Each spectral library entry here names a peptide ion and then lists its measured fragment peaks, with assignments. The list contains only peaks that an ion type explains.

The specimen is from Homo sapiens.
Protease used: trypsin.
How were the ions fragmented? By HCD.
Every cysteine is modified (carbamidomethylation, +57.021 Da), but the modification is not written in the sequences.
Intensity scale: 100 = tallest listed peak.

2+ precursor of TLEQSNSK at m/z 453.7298
129.102 9 y1-18
130.086 2 y1-17
147.113 2 y1
187.144 100 a2
197.128 1 b2-18
202.082 2 internal SN
215.139 16 b2
216.134 2 y2-18
234.145 7 y2
240.098 6 internal EQ-18
243.134 2 internal LE
258.108 3 internal EQ
289.114 2 internal SNS
331.161 4 y3-17
348.187 8 y3
417.208 2 y4-18
418.192 3 y4-17
435.219 19 y4
545.267 5 y5-18
546.251 10 y5-17
563.278 13 y5
674.309 16 y6-18
675.293 3 y6-17
692.320 49 y6
805.404 5 y7
Confidence: 99%